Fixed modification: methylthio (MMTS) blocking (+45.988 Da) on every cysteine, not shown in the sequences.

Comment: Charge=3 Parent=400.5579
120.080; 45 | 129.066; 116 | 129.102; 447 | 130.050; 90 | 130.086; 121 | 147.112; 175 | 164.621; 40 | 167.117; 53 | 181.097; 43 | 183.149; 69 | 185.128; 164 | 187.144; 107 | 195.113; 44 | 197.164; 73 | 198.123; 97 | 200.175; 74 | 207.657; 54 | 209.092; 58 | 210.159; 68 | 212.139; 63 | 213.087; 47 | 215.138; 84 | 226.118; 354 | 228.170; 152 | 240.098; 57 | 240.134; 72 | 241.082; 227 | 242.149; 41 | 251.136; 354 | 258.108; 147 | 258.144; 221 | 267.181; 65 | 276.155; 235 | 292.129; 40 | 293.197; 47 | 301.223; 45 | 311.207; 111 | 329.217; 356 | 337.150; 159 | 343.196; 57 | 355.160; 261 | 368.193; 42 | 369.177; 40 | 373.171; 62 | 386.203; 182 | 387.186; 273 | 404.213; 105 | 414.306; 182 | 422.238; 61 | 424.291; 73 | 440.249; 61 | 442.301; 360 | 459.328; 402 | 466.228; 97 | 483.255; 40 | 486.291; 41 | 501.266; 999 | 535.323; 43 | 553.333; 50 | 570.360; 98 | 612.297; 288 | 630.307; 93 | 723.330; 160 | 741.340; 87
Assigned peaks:
mz,ion
147.112,y1 +K
276.155,y2 +E
404.213,y3 +Q
501.266,y4 +P
251.136,y4²⁺
630.307,y5 +E
228.170,b2 +KV
329.217,b3 +T
442.301,b4 +L
570.360,b5 +Q
129.102,y1-H2O
130.086,y1-NH3
258.144,y2-H2O
386.203,y3-H2O
387.186,y3-NH3
483.255,y4-H2O
612.297,y5-H2O
741.340,y6-NH3
210.159,b2-H2O
311.207,b3-H2O
424.291,b4-H2O
553.333,b5-NH3
200.175,a2
301.223,a3
414.306,a4
187.144,internal TL-CO
198.123,internal PQ-CO
215.138,internal TL
226.118,internal PQ
240.098,internal QE-H2O
242.149,internal LQ
258.108,internal QE
337.150,internal QEP-H2O
343.196,internal TLQ
355.160,internal QEP
Putative peptide: KVTLQEPQEK [99%]
Modifications: none
Formula: C52H90N14O18
Calculated mass: 1198.6558 Da
Error: -3.2 ppm
Bond coverage: 8 of 9
Source protein: Uncharacterized protein (AXG93_1823s1020, A0A176VWK6)
Location: 1608-1617
Measured neutral mass: 1198.652 Da

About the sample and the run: This one is from Marchantia polymorpha. Peptides were generated by digestion with trypsin. Mass spectrometer: Orbitrap Exploris 480. Fragmentation method: HCD.